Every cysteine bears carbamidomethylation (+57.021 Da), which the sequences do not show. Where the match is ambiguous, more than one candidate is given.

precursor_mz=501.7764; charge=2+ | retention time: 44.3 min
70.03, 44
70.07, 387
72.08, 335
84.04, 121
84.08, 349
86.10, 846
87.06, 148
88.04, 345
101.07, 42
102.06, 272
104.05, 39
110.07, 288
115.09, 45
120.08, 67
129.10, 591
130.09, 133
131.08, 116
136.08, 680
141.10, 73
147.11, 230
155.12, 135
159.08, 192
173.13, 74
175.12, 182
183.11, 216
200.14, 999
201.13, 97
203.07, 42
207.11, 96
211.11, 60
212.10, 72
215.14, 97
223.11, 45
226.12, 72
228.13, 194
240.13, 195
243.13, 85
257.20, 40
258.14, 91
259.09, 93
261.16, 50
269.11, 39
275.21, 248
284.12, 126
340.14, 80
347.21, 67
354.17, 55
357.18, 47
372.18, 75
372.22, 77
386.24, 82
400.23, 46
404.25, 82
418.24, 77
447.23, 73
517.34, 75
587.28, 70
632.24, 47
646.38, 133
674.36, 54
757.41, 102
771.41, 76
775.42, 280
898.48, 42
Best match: NLEEIEKK
How sure: 99%
Theoretical neutral mass: 1001.5393 Da
Precursor error: -1.1 ppm
Matched intensity: 50%
Bond coverage: 6 of 7
Residues the ladder does not order: N1-L2
Assignments: {"a2": 200.14, "Imm-L/I": 86.10, "y1-H2O": 129.10, "Imm-K-NH3": 84.08, "y6": 775.42, "Imm-E": 102.06, "y2": 275.21, "y1": 147.11, "b2": 228.13, "a1": 87.06, "y1-NH3": 130.09, "y5": 646.38, "Imm-E-H2O": 84.04, "y6-H2O": 757.41, "y3-H2O": 386.24, "y3": 404.25, "y4": 517.34, "int. LEE": 372.18, "b2-NH3": 211.11, "int. LEE-H2O": 354.17, "b3": 357.18, "y2-H2O": 257.20}

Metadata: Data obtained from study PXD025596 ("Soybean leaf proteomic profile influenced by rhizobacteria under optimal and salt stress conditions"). Sample from Glycine max. The sample: material: leaf; setting: growth chamber, vermiculite; time: 28 days after planting. Protease used: trypsin. MS instrument: Q Exactive HF.